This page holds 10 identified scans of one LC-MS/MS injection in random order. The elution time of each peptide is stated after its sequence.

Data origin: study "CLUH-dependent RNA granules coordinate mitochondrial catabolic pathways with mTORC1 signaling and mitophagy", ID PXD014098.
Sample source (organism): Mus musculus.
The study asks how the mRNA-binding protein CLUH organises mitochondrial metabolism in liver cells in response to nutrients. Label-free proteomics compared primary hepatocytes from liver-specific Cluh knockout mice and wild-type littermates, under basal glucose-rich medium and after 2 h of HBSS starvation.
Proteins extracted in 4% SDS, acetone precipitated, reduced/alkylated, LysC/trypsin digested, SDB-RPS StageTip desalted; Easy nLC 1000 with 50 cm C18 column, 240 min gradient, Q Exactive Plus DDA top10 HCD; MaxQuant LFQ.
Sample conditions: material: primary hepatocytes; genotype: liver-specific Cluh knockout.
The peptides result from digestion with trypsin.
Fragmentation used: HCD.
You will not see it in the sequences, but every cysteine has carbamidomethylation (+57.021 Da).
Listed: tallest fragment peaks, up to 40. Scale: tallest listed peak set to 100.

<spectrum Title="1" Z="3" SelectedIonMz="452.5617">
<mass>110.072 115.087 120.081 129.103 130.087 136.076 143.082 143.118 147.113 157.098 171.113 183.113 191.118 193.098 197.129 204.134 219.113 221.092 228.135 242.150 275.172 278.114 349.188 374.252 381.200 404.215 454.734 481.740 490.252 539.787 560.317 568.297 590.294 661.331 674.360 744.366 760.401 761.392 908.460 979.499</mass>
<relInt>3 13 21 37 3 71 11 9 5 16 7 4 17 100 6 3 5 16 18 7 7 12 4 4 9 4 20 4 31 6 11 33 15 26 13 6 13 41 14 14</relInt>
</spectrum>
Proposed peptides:
1. GYGVAFSNGERAK: 0.99
Matched peaks: 147.113 y1, 374.252 y3, 560.317 y5, 674.360 y6, 761.392 y7, 381.200 y7²⁺, 908.460 y8, 454.734 y8²⁺, 979.499 y9, 490.252 y9²⁺, 539.787 y10²⁺, 568.297 y11²⁺, 221.092 b2, 278.114 b3, 129.103 y1-H2O, 130.087 y1-NH3, 744.366 y7-NH3, 481.740 y9-NH3²⁺, 193.098 a2, 143.118 internal VA-CO, 157.098 internal GV, 171.113 internal VA, 191.118 internal AF-CO, 219.113 internal AF, 228.135 internal GVA, 120.081 imm F, 136.076 imm Y
Eluted at 52.1 min

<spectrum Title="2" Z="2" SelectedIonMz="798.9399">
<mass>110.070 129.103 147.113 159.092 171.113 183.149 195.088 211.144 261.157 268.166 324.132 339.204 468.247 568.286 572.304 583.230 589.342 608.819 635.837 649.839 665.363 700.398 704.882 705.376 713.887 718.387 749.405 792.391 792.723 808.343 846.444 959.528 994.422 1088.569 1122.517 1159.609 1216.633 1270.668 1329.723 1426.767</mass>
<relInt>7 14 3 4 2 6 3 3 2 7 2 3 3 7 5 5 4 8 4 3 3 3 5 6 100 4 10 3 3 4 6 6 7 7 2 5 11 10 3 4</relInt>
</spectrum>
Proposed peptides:
1. VAPLGAELQESARQK: 0.99
Matched peaks: 147.113 y1, 589.342 y5, 718.387 y6, 846.444 y7, 959.528 y8, 1088.569 y9, 1159.609 y10, 1216.633 y11, 608.819 y11²⁺, 1329.723 y12, 665.363 y12²⁺, 1426.767 y13, 713.887 y13²⁺, 749.405 y14²⁺, 171.113 b2, 268.166 b3, 129.103 y1-H2O, 704.882 y13-H2O²⁺, 705.376 y13-NH3²⁺, 183.149 internal PL-CO, 211.144 internal PL, 339.204 internal APLG, 468.247 internal PLGAE
Eluted at 76.5 min

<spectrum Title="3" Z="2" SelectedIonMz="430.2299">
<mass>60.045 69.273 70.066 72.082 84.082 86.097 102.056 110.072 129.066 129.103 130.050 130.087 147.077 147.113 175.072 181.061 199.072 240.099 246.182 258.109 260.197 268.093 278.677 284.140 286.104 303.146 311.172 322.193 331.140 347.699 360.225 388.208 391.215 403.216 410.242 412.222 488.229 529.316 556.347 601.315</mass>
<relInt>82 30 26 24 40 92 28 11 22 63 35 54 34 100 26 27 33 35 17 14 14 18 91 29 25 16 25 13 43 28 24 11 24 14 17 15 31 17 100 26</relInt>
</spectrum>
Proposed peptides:
1. (ac)-SSSPVNVK: 0.99
Matched peaks: 147.113 y1, 246.182 y2, 360.225 y3, 556.347 y5, 278.677 y5²⁺, 322.193 y6²⁺, 130.050 b1, 129.103 y1-H2O, 130.087 y1-NH3, 199.072 b2-H2O, 286.104 b3-H2O, 102.056 a1, 147.077 internal SS-CO, 175.072 internal SS, 311.172 internal PVN, 410.242 internal PVNV, 60.045 imm S, 70.066 imm P, 72.082 imm V, 84.082 imm K-NH3
Eluted at 47.8 min

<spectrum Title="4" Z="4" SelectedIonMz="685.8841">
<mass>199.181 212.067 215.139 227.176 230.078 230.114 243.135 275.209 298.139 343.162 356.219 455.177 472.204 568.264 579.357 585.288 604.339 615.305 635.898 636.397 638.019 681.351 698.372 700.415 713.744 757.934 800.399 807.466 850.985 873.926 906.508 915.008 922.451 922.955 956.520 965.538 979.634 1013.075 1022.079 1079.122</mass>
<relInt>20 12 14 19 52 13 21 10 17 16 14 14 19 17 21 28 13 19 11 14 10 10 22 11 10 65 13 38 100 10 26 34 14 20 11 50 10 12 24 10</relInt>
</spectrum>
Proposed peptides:
1. DNLELILTQSVDEIGVRGDLVSVKK: 0.99
Matched peaks: 275.209 y2, 579.357 y11²⁺, 635.898 y12²⁺, 700.415 y13²⁺, 757.934 y14²⁺, 807.466 y15²⁺, 850.985 y16²⁺, 915.008 y17²⁺, 965.538 y18²⁺, 1022.079 y19²⁺, 230.078 b2, 343.162 b3, 472.204 b4, 585.288 b5, 698.372 b6, 906.508 y17-NH3²⁺, 1013.075 y19-H2O²⁺, 212.067 b2-H2O, 455.177 b4-NH3, 568.264 b5-NH3, 681.351 b6-NH3, 199.181 internal LI-CO, 215.139 internal LT, 227.176 internal LI, 230.114 internal TQ, 243.135 internal LE, 356.219 internal LEL, 636.397 y12²⁺ iso1
Eluted at 203.2 min

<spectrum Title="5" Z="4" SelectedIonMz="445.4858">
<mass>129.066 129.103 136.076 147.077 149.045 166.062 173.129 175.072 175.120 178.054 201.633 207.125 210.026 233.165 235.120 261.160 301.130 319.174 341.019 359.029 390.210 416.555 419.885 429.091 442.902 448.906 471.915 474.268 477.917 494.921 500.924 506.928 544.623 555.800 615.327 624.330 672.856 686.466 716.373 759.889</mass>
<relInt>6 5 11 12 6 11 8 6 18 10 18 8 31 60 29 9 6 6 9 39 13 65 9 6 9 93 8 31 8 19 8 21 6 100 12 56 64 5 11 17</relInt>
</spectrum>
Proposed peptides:
1. FLSSPHYTTLTEARR: 0.99
Matched peaks: 175.120 y1, 201.633 y3²⁺, 474.268 y8²⁺, 555.800 y9²⁺, 624.330 y10²⁺, 416.555 y10³⁺, 672.856 y11²⁺, 448.906 y11³⁺, 716.373 y12²⁺, 477.917 y12³⁺, 759.889 y13²⁺, 506.928 y13³⁺, 544.623 y14³⁺, 261.160 b2, 615.327 y5-NH3, 233.165 a2, 147.077 internal SS-CO, 175.072 internal SS, 207.125 internal PH-CO, 235.120 internal PH, 301.130 internal HY, 136.076 imm Y
Eluted at 77.6 min

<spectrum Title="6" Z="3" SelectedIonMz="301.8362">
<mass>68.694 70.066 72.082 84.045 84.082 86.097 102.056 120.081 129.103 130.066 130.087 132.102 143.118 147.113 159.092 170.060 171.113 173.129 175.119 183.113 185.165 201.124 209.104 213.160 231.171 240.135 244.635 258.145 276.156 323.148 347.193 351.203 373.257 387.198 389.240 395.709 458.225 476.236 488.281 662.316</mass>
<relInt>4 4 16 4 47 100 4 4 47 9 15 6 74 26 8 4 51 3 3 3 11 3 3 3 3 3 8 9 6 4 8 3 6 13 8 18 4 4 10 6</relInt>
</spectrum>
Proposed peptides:
1. LKWEAEK: 0.99
Matched peaks: 147.113 y1, 276.156 y2, 347.193 y3, 476.236 y4, 662.316 y5, 395.709 y6²⁺, 129.103 y1-H2O, 130.087 y1-NH3, 258.145 y2-H2O, 458.225 y4-H2O, 323.148 y5-NH3²⁺, 387.198 y6-NH3²⁺, 84.045 imm E-H2O, 84.082 imm K-NH3, 86.097 imm L/I, 102.056 imm E, 159.092 imm W
Eluted at 36.5 min

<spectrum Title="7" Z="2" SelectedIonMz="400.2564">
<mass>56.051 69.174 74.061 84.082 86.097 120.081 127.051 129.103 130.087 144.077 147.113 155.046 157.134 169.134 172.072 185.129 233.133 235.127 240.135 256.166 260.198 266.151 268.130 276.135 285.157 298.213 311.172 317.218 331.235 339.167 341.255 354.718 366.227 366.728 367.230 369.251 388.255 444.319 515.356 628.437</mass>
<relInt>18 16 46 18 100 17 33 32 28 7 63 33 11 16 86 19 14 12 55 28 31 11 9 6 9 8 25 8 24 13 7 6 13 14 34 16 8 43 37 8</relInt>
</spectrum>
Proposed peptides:
1. GNIALAIK: 0.99
Matched peaks: 147.113 y1, 260.198 y2, 331.235 y3, 444.319 y4, 515.356 y5, 628.437 y6, 172.072 b2, 285.157 b3, 129.103 y1-H2O, 130.087 y1-NH3, 155.046 b2-NH3, 268.130 b3-NH3, 339.167 b4-NH3, 144.077 a2, 157.134 internal IA-CO, 185.129 internal IA, 256.166 internal ALA, 298.213 internal IAL, 369.251 internal IALA, 84.082 imm K-NH3, 86.097 imm L/I
Eluted at 81.7 min

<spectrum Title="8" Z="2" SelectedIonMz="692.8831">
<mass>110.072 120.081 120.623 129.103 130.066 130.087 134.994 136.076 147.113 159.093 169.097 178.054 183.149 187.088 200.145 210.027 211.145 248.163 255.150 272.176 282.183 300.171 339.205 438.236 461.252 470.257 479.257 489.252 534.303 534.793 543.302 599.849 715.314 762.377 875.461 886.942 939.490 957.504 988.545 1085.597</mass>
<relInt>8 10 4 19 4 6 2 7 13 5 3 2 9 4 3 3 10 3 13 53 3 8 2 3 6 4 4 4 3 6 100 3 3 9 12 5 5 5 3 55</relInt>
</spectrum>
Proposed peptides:
1. WIPLINERTDK: 0.99
Matched peaks: 147.113 y1, 762.377 y6, 875.461 y7, 438.236 y7²⁺, 988.545 y8, 1085.597 y9, 543.302 y9²⁺, 599.849 y10²⁺, 300.171 b2, 129.103 y1-H2O, 130.087 y1-NH3, 534.793 y9-NH3²⁺, 272.176 a2, 183.149 internal IP-CO, 211.145 internal IP, 159.093 imm W
Eluted at 109.6 min

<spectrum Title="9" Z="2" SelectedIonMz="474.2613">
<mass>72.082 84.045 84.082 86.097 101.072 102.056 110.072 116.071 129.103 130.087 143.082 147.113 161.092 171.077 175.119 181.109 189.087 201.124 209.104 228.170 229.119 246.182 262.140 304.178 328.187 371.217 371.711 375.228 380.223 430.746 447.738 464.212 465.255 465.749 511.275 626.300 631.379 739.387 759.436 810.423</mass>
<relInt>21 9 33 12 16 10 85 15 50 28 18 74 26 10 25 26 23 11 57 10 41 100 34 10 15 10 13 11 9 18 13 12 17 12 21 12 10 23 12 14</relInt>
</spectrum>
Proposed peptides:
1. STQNKLEK: 0.99
Matched peaks: 147.113 y1, 631.379 y5, 759.436 y6, 380.223 y6²⁺, 430.746 y7²⁺, 189.087 b2, 129.103 y1-H2O, 130.087 y1-NH3, 371.217 y6-H2O²⁺, 371.711 y6-NH3²⁺, 171.077 b2-H2O, 161.092 a2, 465.255 prec-H2O²⁺, 465.749 prec-NH3²⁺, 84.045 imm E-H2O, 84.082 imm K-NH3, 86.097 imm L/I, 101.072 imm Q, 102.056 imm E
Eluted at 9.8 min

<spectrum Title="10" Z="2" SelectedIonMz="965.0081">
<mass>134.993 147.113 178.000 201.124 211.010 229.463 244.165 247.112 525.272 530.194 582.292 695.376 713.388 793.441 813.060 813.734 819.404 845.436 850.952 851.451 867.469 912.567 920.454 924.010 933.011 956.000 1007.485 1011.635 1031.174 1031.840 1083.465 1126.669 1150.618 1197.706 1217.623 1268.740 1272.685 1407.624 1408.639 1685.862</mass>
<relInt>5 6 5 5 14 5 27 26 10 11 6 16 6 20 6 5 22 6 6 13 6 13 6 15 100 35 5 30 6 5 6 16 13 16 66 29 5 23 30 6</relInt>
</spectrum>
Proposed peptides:
1. EVDM(ox)GLAADVGTLQRLPK: 0.99
Matched peaks: 147.113 y1, 244.165 y2, 912.567 y8, 1011.635 y9, 1126.669 y10, 1197.706 y11, 1268.740 y12, 793.441 y15²⁺, 850.952 y16²⁺, 1685.862 b16, 530.194 b5-H2O, 201.124 a2, 933.011 prec-CH4SO²⁺, 956.000 prec-H2O²⁺
Eluted at 131.5 min